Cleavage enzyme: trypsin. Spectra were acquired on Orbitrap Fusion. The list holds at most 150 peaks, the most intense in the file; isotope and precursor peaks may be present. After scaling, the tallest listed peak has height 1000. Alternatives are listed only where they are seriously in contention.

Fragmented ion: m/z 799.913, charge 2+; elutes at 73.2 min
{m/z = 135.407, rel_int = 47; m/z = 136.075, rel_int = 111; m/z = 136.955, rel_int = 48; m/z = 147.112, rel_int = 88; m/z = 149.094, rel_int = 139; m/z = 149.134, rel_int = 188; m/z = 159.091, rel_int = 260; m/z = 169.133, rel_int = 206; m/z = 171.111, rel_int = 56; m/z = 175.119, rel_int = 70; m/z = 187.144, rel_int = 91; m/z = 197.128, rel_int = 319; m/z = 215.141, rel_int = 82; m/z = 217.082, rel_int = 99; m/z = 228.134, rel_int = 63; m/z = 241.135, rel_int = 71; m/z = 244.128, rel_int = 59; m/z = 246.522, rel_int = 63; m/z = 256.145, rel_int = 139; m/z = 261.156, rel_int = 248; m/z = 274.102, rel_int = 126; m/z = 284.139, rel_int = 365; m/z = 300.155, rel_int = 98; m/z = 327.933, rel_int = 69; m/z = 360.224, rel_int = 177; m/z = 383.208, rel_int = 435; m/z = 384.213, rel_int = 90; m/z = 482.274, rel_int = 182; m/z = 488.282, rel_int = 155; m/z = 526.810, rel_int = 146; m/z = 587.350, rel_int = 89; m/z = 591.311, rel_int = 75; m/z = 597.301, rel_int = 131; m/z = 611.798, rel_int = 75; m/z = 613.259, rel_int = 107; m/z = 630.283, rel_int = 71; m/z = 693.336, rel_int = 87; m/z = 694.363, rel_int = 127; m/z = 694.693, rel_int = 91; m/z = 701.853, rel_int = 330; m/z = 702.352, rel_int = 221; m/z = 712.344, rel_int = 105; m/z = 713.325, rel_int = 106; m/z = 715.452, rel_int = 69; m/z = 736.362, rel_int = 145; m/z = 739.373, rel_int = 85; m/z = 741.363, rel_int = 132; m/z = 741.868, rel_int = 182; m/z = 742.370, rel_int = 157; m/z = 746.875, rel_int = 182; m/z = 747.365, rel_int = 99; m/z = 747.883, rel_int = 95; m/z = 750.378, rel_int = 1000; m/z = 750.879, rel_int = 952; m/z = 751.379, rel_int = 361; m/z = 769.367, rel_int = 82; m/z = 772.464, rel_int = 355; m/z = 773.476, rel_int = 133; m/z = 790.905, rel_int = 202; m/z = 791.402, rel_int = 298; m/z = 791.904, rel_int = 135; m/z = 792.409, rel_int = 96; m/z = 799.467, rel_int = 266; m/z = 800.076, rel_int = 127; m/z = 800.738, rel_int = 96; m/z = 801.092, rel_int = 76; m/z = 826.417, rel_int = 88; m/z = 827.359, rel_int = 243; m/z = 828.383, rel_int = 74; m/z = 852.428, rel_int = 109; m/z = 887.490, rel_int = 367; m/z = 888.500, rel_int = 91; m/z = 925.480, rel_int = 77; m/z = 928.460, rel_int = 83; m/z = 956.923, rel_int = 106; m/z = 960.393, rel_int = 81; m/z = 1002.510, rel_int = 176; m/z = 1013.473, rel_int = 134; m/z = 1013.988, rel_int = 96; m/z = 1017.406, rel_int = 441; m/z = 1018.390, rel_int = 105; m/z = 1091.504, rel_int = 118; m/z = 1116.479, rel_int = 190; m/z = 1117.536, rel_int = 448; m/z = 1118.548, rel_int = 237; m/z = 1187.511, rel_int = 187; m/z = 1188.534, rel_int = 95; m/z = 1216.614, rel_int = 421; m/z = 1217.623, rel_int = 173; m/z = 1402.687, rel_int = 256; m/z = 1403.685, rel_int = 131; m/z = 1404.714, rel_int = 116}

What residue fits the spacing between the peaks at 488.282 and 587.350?
The difference is 99.068, which corresponds to valine (V), residue mass 99.068.

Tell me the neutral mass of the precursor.
Mass (neutral) 1597.811 Da, computed as (m/z − 1.00728) × 2.

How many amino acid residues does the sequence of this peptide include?
14 residues.

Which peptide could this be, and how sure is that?
- VPWVDDN(deam)GKVQVNK: 0.99

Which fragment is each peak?
m/z 147.112: y1+
m/z 261.156: y2+
m/z 360.224: y3+
m/z 488.282: y4+
m/z 587.350: y5+
m/z 715.452: y6+
m/z 772.464: y7+
m/z 887.490: y8+
m/z 1002.510: y9+
m/z 1117.536: y10+
m/z 1216.614: y11+
m/z 1402.687: y12+
m/z 701.853: y12++
m/z 750.378: y13++
m/z 197.128: b2+
m/z 383.208: b3+
m/z 482.274: b4+
m/z 597.301: b5+
m/z 827.359: b7+
m/z 244.128: y2-NH3+
m/z 693.336: y12-NH3++
m/z 741.363: y13-H2O++
m/z 741.868: y13-NH3++
m/z 611.798: b11-NH3++
m/z 169.133: a2+
m/z 790.905: precursor-H2O++
m/z 791.402: precursor-NH3++
m/z 228.134: int(VQ)
m/z 256.145: int(PW-CO)
m/z 284.139: int(PW)
m/z 613.259: int(PWVDD)
m/z 159.091: imm. W
m/z 384.213: b3+ isotope
m/z 702.352: y12++ isotope
m/z 742.370: y13-NH3++ isotope
m/z 750.879: y13++ isotope
m/z 751.379: y13++ 2nd isotope
m/z 791.904: precursor-NH3++ isotope
m/z 792.409: precursor-NH3++ 2nd isotope
m/z 888.500: y8+ isotope
m/z 1118.548: y10+ isotope
m/z 1217.623: y11+ isotope
m/z 1403.685: y12+ isotope

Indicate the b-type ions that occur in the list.
b2, b3, b4, b5 and b7.